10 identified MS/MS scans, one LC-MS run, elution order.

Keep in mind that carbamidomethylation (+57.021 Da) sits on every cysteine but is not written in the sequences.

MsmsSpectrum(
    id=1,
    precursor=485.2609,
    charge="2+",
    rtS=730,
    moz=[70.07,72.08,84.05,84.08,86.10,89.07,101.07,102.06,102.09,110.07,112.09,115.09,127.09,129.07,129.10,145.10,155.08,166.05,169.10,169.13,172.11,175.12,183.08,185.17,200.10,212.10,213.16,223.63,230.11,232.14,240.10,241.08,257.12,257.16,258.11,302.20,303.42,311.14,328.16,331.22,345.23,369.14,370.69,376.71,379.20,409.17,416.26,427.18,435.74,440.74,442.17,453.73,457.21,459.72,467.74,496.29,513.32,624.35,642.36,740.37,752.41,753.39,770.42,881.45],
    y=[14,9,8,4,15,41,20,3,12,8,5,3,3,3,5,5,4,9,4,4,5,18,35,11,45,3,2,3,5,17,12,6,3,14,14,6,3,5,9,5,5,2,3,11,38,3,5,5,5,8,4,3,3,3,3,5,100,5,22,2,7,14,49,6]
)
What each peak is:
175.12  y1
232.14  y2
345.23  y3
416.26  y4
513.32  y5
257.16  y5(2+)
642.36  y6
770.42  y7
200.10  b2
328.16  b3
457.21  b4
496.29  y5-NH3
624.35  y6-H2O
752.41  y7-H2O
753.39  y7-NH3
376.71  y7-H2O(2+)
881.45  y8-NH3
440.74  y8-H2O(2+)
183.08  b2-NH3
311.14  b3-NH3
172.11  a2
169.10  int. PA
230.11  int. QE-CO
240.10  int. QE-H2O
257.12  int. QQ
258.11  int. QE
70.07  Imm-P
84.05  Imm-E-H2O
86.10  Imm-L/I
101.07  Imm-Q
102.06  Imm-E
112.09  Imm-R-NH3
First choice: AQQEPAIGR
Confidence: 0.99
Close rivals: n/a
Monoisotopic mass: 968.5039 Da; Order not shown by the fragments: A1-Q2

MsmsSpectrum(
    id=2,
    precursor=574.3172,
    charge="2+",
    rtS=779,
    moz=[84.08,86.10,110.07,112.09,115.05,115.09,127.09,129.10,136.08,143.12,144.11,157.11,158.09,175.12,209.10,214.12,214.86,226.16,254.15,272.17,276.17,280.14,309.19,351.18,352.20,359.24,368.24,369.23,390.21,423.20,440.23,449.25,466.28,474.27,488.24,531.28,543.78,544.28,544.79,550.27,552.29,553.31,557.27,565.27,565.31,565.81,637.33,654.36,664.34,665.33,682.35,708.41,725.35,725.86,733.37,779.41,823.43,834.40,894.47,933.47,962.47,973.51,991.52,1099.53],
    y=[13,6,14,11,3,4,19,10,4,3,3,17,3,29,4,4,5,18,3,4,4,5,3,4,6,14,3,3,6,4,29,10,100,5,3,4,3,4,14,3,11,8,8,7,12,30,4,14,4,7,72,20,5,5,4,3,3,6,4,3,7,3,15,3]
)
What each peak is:
175.12  y1
272.17  y2
369.23  y3
466.28  y4
708.41  y6
823.43  y7
894.47  y8
991.52  y9
440.23  b4
553.31  b5
682.35  b6
779.41  b7
390.21  b7(2+)
973.51  b9
157.11  y1-H2O
158.09  y1-NH3
352.20  y3-NH3
449.25  y4-NH3
423.20  b4-NH3
664.34  b6-H2O
665.33  b6-NH3
654.36  a6
565.31  p-H2O(2+)
565.81  p-NH3(2+)
86.10  Imm-L/I
112.09  Imm-R-NH3
First choice: RPADLEPPPR
Confidence: 0.99
Close rivals: n/a
Monoisotopic mass: 1146.6146 Da; Order not shown by the fragments: none

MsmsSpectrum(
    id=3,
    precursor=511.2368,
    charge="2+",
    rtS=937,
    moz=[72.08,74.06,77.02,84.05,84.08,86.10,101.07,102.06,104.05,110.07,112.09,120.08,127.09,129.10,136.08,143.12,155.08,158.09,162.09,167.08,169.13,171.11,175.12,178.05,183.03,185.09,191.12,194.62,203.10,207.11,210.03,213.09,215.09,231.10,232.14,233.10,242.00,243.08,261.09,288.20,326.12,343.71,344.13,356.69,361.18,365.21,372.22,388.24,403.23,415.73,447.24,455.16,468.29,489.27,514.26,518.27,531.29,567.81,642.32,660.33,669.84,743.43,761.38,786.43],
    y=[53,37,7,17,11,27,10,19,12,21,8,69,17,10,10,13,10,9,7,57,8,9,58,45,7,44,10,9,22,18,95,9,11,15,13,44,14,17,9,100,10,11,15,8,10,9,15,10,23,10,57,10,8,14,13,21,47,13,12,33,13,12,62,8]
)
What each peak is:
175.12  y1
288.20  y2
403.23  y3
531.29  y4
660.33  y5
761.38  y6
261.09  b2
158.09  y1-NH3
514.26  y4-NH3
642.32  y5-H2O
243.08  b2-H2O
344.13  b3-H2O
102.06  a1
233.10  a2
74.06  Imm-T
84.05  Imm-E-H2O
86.10  Imm-L/I
101.07  Imm-Q
104.05  Imm-M
112.09  Imm-R-NH3
First choice: EMTEQDLR
Confidence: 0.99
Close rivals: n/a
Monoisotopic mass: 1020.4546 Da; Order not shown by the fragments: E1-M2

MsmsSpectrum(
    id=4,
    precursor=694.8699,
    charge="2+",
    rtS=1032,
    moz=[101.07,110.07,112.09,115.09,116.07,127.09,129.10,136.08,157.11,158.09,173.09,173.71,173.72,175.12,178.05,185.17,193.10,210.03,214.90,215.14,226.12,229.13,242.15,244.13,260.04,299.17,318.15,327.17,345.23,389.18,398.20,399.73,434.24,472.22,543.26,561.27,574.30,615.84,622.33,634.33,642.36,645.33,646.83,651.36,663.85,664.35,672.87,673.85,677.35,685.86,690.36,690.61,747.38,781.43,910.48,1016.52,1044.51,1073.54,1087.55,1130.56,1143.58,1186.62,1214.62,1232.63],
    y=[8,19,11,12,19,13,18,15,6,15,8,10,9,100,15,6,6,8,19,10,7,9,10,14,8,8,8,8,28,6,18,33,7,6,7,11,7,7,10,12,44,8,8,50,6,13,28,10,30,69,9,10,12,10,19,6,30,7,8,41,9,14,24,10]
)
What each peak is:
175.12  y1
345.23  y3
642.36  y6
399.73  y7(2+)
574.30  y10(2+)
242.15  b3
299.17  b4
747.38  b7
1044.51  b10
1143.58  b11
1214.62  b12
157.11  y1-H2O
158.09  y1-NH3
229.13  y2-NH3
781.43  y7-NH3
910.48  y8-NH3
1073.54  y9-NH3
1130.56  y10-NH3
622.33  y11-NH3(2+)
101.07  a2
1016.52  a10
1186.62  a12
685.86  p-H2O(2+)
112.09  Imm-R-NH3
136.08  Imm-Y
First choice: GAIGYERPAEVAR
Confidence: 0.99
Close rivals: n/a
Monoisotopic mass: 1387.7208 Da; Order not shown by the fragments: G1-I3, Y5-E6, P8-E10

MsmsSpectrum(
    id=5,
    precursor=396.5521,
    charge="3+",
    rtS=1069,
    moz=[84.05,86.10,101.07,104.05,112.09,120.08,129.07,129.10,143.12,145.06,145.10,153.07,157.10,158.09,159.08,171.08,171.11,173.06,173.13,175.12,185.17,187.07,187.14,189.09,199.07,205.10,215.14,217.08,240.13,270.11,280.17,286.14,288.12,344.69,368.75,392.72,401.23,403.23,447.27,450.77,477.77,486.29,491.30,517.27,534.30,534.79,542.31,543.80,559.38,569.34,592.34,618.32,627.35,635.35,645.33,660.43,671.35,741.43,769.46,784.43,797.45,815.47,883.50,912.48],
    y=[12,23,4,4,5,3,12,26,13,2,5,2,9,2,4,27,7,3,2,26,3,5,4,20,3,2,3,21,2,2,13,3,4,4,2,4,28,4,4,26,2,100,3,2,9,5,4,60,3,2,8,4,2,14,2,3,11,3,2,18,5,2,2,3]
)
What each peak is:
175.12  y1
403.23  y3
280.17  y4(2+)
344.69  y5(2+)
401.23  y6(2+)
450.77  y7(2+)
486.29  y8(2+)
543.80  y9(2+)
217.08  b2
288.12  b3
158.09  y1-NH3
542.31  y4-NH3
671.35  y5-NH3
784.43  y6-NH3
392.72  y6-NH3(2+)
883.50  y7-NH3
477.77  y8-NH3(2+)
534.79  y9-H2O(2+)
199.07  b2-H2O
270.11  b3-H2O
189.09  a2
143.12  int. AV-CO
159.08  int. DA-CO
171.11  int. AV
187.07  int. DA
286.14  int. DAV
84.05  Imm-E-H2O
86.10  Imm-L/I
112.09  Imm-R-NH3
First choice: TDAVLERVER
Confidence: 0.99
Close rivals: n/a
Monoisotopic mass: 1186.6306 Da; Order not shown by the fragments: V8-E9

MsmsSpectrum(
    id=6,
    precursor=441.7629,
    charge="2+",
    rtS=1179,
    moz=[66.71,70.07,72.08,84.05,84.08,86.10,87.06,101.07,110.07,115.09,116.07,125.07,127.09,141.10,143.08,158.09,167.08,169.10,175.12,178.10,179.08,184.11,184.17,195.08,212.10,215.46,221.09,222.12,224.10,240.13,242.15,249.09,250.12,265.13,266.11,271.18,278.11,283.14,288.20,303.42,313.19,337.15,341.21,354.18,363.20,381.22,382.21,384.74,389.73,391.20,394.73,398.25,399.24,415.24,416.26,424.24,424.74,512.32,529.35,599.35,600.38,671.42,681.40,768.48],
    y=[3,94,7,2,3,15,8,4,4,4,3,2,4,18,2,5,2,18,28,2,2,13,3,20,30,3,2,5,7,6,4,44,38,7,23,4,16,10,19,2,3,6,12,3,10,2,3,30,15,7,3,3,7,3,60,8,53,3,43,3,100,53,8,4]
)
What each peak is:
175.12  y1
288.20  y2
416.26  y3
529.35  y4
600.38  y5
671.42  y6
768.48  y7
384.74  y7(2+)
212.10  b2
283.14  b3
354.18  b4
158.09  y1-NH3
271.18  y2-NH3
398.25  y3-H2O
399.24  y3-NH3
512.32  y4-NH3
195.08  b2-NH3
265.13  b3-H2O
266.11  b3-NH3
337.15  b4-NH3
87.06  a1
184.11  a2
115.09  int. AA-CO
141.10  int. PA-CO
143.08  int. AA
169.10  int. PA
240.13  int. PAA
242.15  int. LQ
313.19  int. ALQ
70.07  Imm-P
84.05  Imm-Q-NH3
86.10  Imm-L/I
101.07  Imm-Q
First choice: NPAALQLR
Confidence: 0.99
Close rivals: n/a
Monoisotopic mass: 881.5083 Da; Order not shown by the fragments: none

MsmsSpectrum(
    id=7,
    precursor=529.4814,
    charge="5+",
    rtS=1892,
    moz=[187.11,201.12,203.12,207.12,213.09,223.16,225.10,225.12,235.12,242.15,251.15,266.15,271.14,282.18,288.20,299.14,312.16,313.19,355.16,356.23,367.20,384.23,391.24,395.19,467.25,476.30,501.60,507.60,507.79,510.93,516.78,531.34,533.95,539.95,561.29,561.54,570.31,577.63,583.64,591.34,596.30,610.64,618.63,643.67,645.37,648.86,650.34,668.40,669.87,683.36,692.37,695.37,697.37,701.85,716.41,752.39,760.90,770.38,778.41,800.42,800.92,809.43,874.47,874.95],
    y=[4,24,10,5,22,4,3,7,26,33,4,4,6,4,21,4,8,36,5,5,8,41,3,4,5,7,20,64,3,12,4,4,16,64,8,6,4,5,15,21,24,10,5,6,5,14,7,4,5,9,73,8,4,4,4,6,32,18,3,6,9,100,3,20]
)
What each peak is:
531.34  y4
668.40  y5
391.24  y6(2+)
476.30  y8(2+)
591.34  y10(2+)
648.86  y11(2+)
692.37  y12(2+)
760.90  y13(2+)
507.60  y13(3+)
809.43  y14(2+)
539.95  y14(3+)
874.95  y15(2+)
583.64  y15(3+)
650.34  y17(3+)
683.36  y18(3+)
242.15  b2
313.19  b3
384.23  b4
596.30  b6
695.37  b7
752.39  y13-NH3(2+)
800.42  y14-H2O(2+)
800.92  y14-NH3(2+)
225.12  b2-NH3
367.20  b4-NH3
778.41  b8-H2O
356.23  a4
201.12  int. VT
207.12  int. PH-CO
213.09  int. PD
223.16  int. IH-CO
225.10  int. HS
235.12  int. PH
251.15  int. IH
271.14  int. QAA
312.16  int. PDV
355.16  int. AAPD
First choice: LQAAPDVTVMPHSDTEAVIHTVRR
Confidence: 0.99
Close rivals: n/a
Monoisotopic mass: 2642.3599 Da; Order not shown by the fragments: L1-Q2, P5-D6, T8-V9, T15-E16, A17-V18, T21-R24

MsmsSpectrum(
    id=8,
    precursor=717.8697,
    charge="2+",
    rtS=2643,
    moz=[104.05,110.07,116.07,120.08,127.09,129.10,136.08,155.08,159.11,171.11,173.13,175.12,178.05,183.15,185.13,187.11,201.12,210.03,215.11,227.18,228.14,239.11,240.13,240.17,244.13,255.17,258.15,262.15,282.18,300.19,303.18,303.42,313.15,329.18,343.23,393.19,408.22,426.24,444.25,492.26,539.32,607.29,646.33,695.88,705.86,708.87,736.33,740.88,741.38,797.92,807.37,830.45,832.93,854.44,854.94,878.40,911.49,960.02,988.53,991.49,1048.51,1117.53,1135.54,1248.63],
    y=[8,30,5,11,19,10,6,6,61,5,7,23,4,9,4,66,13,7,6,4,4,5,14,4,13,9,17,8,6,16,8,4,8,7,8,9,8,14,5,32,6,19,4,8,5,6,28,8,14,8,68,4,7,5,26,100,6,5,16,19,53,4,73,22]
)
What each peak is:
175.12  y1
262.15  y2
393.19  y3
492.26  y4
607.29  y5
736.33  y6
807.37  y7
878.40  y8
991.49  y9
1048.51  y10
1135.54  y11
1248.63  y12
187.11  b2
300.19  b3
444.25  b5
1117.53  y11-H2O
282.18  b3-H2O
426.24  b5-H2O
539.32  b6-H2O
159.11  a2
708.87  p-H2O(2+)
171.11  int. GL
173.13  int. LS-CO
185.13  int. LA
201.12  int. LS
240.13  int. LSG-H2O
258.15  int. LSG
329.18  int. SGLA
104.05  Imm-M
First choice: SVLSGLAAEDVMSR
Confidence: 0.99
Close rivals: n/a
Monoisotopic mass: 1433.7184 Da; Order not shown by the fragments: S1-V2

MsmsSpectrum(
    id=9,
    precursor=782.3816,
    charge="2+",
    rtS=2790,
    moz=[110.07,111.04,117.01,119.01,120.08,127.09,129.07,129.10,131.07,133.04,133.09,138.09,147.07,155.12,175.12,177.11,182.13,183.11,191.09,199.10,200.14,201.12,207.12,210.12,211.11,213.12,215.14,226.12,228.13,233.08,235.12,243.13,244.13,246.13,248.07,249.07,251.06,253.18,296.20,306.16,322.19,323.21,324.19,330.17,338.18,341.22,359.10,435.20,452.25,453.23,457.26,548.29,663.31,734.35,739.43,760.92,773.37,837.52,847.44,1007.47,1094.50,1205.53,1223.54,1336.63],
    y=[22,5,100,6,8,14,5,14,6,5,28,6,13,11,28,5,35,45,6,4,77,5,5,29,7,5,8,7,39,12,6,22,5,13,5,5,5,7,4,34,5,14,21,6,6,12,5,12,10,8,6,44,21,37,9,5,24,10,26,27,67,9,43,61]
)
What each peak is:
175.12  y1
306.16  y2
435.20  y3
548.29  y4
663.31  y5
734.35  y6
847.44  y7
1007.47  y8
1094.50  y9
1223.54  y10
1336.63  y11
228.13  b2
341.22  b3
1205.53  y10-H2O
210.12  b2-H2O
211.11  b2-NH3
323.21  b3-H2O
324.19  b3-NH3
452.25  b4-H2O
453.23  b4-NH3
200.14  a2
773.37  p-H2O(2+)
215.14  int. LE-CO
243.13  int. LE
248.07  int. SC
330.17  int. LES
133.04  Imm-C(cam)
First choice: QVLESCLADLEMR
Confidence: 0.99
Close rivals: n/a
Monoisotopic mass: 1562.7433 Da; Order not shown by the fragments: Q1-V2

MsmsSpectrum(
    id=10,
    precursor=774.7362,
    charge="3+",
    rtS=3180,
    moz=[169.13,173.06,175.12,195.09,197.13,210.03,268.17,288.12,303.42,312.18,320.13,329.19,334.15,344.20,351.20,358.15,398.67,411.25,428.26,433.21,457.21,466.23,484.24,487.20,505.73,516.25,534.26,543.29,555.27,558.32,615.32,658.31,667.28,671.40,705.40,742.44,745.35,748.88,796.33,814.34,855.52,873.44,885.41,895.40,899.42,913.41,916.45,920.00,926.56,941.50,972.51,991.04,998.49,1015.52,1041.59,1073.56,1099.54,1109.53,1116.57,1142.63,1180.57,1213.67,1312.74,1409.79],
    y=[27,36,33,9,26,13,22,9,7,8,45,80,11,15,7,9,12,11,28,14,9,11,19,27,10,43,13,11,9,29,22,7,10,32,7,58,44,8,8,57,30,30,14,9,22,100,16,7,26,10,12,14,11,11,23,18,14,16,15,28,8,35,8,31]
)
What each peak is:
175.12  y1
312.18  y2
411.25  y3
558.32  y4
671.40  y5
742.44  y6
855.52  y7
428.26  y7(2+)
926.56  y8
1041.59  y9
1142.63  y10
1213.67  y11
1312.74  y12
1409.79  y13
705.40  y13(2+)
195.09  b2
358.15  b3
487.20  b4
814.34  b7
913.41  b8
457.21  b8(2+)
505.73  b9(2+)
1109.53  b10
1180.57  b11
667.28  b6-H2O
334.15  b6-H2O(2+)
796.33  b7-H2O
398.67  b7-H2O(2+)
895.40  b8-H2O
885.41  a8
169.13  int. VP-CO
197.13  int. VP
268.17  int. PVA
288.12  int. ATD
484.24  int. PVATD
555.27  int. PVATDA
First choice: HGYEPTEVPVATDALAIFVHR
Confidence: 0.99
Close rivals: n/a
Monoisotopic mass: 2321.1804 Da; Order not shown by the fragments: H1-G2, P5-E7

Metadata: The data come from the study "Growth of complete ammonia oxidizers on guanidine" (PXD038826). Biological source: Candidatus Nitrospira inopinata. Digest: trypsin. Spectra from Q Exactive HF, fragmentation method HCD.